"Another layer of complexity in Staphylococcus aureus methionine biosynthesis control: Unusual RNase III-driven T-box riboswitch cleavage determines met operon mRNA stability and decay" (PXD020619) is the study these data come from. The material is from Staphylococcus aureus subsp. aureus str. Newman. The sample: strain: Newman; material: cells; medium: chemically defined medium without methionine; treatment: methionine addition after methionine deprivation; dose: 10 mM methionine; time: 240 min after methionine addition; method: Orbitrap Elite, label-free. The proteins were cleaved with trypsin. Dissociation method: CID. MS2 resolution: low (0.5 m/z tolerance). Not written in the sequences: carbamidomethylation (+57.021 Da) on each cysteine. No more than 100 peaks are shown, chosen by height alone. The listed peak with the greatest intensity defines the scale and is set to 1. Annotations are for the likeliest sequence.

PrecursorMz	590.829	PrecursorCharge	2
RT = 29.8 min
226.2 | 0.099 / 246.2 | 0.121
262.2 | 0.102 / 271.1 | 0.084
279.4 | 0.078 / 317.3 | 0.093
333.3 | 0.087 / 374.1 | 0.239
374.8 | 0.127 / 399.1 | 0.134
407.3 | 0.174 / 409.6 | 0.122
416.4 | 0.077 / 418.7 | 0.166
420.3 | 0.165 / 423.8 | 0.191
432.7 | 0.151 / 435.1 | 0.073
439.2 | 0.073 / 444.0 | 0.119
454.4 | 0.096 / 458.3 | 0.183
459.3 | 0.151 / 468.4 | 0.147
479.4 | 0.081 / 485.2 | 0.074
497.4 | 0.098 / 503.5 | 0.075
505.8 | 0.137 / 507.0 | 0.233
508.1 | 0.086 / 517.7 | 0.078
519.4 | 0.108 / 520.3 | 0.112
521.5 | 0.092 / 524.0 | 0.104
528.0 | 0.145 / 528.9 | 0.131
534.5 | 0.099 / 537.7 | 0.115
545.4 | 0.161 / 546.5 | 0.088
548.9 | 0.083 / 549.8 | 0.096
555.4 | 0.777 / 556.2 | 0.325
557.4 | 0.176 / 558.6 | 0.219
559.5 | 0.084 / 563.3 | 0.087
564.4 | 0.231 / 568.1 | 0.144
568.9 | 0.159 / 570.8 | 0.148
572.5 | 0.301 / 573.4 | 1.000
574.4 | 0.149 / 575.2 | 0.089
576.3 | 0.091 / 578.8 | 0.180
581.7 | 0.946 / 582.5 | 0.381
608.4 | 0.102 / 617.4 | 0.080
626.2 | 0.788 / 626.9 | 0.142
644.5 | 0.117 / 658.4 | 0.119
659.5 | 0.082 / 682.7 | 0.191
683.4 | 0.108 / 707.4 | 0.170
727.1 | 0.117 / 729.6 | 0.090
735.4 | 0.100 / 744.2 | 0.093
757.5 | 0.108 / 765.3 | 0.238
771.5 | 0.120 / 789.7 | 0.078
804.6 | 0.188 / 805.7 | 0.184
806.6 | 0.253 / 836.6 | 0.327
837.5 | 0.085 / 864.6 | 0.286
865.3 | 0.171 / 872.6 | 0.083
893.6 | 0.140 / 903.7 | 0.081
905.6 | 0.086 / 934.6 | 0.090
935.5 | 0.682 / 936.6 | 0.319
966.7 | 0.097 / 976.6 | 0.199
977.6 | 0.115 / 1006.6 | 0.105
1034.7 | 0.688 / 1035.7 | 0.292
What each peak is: y2 +VK (246.2), y3 +A (317.3), y4 +V (416.4), y8 (836.6), y9 +G (893.6), b8 (864.6), b9 +A (935.5), b10 +V (1034.7), b2-NH3 (271.1), prec-H2O^2 (581.7), y8 13C (837.5), b9 13C (936.6), b10 13C (1035.7)
Hits:
1. MRGTFTAVAVK: 98%
Theoretical neutral mass: 1179.6434 Da
Matched intensity: 23%
Source protein: Chaperonin GroEL (groEL, A6QIM7)
Protein positions: 265-275
Order not shown by the fragments: M1-R2, T4-A7